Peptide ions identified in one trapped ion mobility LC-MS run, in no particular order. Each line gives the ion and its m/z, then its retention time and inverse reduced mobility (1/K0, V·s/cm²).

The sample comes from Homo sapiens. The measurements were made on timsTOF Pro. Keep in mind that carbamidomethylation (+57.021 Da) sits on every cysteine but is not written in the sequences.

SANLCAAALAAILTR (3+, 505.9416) RT 88.4 min; 1/K0 = 0.822
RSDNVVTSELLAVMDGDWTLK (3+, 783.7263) RT 102.4 min; 1/K0 = 0.918
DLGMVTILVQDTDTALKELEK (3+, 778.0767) RT 110.0 min; 1/K0 = 1.004
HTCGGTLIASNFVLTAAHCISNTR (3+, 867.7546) RT 74.0 min; 1/K0 = 1.089
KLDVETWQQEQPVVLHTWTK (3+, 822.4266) RT 65.5 min; 1/K0 = 1.013
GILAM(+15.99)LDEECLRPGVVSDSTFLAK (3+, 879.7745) RT 81.9 min; 1/K0 = 1.007
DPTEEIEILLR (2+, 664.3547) RT 88.3 min; 1/K0 = 0.936
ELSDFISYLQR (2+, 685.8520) RT 79.6 min; 1/K0 = 0.975
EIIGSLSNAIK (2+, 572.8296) RT 56.5 min; 1/K0 = 0.912
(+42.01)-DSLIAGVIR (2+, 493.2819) RT 64.1 min; 1/K0 = 0.844
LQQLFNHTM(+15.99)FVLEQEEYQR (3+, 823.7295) RT 66.0 min; 1/K0 = 0.951
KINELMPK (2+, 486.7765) RT 26.9 min; 1/K0 = 0.830
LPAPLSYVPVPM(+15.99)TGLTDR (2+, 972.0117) RT 85.0 min; 1/K0 = 1.134
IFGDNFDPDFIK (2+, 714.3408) RT 78.9 min; 1/K0 = 1.000
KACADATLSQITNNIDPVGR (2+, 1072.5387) RT 61.3 min; 1/K0 = 1.171
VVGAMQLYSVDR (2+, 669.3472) RT 53.6 min; 1/K0 = 0.968
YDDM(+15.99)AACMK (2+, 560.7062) RT 22.3 min; 1/K0 = 0.862
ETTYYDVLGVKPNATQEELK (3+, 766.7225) RT 61.2 min; 1/K0 = 0.930
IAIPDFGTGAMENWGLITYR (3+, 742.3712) RT 101.2 min; 1/K0 = 0.963
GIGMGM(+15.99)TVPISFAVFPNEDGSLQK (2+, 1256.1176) RT 91.9 min; 1/K0 = 1.319
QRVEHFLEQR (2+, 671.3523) RT 24.6 min; 1/K0 = 0.957
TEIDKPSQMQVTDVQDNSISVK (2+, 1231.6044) RT 50.8 min; 1/K0 = 1.281
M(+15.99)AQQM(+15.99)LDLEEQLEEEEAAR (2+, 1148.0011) RT 63.3 min; 1/K0 = 1.227
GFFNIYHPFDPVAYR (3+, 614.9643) RT 81.0 min; 1/K0 = 0.891
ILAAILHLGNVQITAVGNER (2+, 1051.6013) RT 80.6 min; 1/K0 = 1.287
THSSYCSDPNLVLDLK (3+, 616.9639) RT 54.1 min; 1/K0 = 0.835
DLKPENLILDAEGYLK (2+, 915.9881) RT 91.9 min; 1/K0 = 1.134
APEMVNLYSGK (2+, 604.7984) RT 46.5 min; 1/K0 = 0.919
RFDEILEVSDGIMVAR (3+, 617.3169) RT 77.4 min; 1/K0 = 0.929
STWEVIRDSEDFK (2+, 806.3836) RT 54.7 min; 1/K0 = 1.084
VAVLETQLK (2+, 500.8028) RT 43.1 min; 1/K0 = 0.833
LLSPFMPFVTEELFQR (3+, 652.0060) RT 106.7 min; 1/K0 = 0.870
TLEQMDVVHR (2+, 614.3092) RT 34.9 min; 1/K0 = 0.925
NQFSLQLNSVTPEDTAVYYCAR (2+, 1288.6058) RT 77.5 min; 1/K0 = 1.331
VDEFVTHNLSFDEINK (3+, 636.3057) RT 62.3 min; 1/K0 = 0.842
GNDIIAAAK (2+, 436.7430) RT 27.9 min; 1/K0 = 0.780
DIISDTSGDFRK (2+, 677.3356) RT 44.3 min; 1/K0 = 0.972
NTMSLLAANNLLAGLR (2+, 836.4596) RT 91.2 min; 1/K0 = 1.135
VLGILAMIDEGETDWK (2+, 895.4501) RT 100.8 min; 1/K0 = 1.112
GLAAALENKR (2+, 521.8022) RT 26.4 min; 1/K0 = 0.891
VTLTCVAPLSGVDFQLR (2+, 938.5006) RT 86.0 min; 1/K0 = 1.160
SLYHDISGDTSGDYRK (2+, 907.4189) RT 32.5 min; 1/K0 = 1.117
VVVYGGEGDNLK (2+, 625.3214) RT 37.5 min; 1/K0 = 0.937
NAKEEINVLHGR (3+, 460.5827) RT 24.8 min; 1/K0 = 0.774
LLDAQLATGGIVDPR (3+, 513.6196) RT 66.0 min; 1/K0 = 0.860
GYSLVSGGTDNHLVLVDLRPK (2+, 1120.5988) RT 65.8 min; 1/K0 = 1.269
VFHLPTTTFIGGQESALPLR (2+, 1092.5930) RT 80.7 min; 1/K0 = 1.243
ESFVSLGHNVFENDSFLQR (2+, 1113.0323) RT 77.5 min; 1/K0 = 1.250
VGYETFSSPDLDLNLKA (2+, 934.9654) RT 78.2 min; 1/K0 = 1.157
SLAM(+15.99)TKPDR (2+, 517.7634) RT 7.8 min; 1/K0 = 0.842
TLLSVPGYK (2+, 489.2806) RT 52.4 min; 1/K0 = 0.807
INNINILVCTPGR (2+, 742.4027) RT 60.8 min; 1/K0 = 1.010